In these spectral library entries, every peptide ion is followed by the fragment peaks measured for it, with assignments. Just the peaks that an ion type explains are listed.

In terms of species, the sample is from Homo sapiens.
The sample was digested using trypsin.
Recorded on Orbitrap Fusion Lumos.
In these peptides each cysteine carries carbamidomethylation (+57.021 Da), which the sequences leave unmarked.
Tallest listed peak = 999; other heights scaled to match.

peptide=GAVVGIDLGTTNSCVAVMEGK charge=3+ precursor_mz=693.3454
[186.123,156](y2-H2O) [204.133,568](y2) [228.133,999](b3)
[286.139,429](internal GID) [315.167,167](y3-H2O) [327.204,129](b4)
[333.177,255](y3) [384.224,265](b5) [464.217,869](y4)
[469.313,187](a6) [497.311,152](b6) [563.286,498](y5)
[634.323,909](y6) [733.390,448](y7) [893.417,353](y8)
[980.456,318](y9) [1094.492,362](y10) [1185.596,137](b13)
[1353.601,154](y13)
Match confidence: 99%

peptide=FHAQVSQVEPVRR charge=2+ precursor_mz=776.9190
[157.109,50](y1-H2O) [175.118,648](y1) [257.138,184](a2)
[285.134,999](b2) [356.171,370](b3) [484.229,159](b4)
[510.312,138](y4-NH3) [527.341,359](y4) [583.300,122](b5)
[634.860,165](y11^2) [703.377,127](y12^2) [767.910,120](p-H2O^2)
[768.411,457](p-NH3^2) [798.404,126](b7) [953.513,272](y8-NH3)
[970.537,147](y8) [1026.501,271](b9) [1052.578,112](y9-NH3)
[1069.621,112](y9) [1180.643,171](y10-NH3) [1251.676,300](y11-NH3)
[1268.700,203](y11) [1378.714,252](b12)
Match confidence: 99%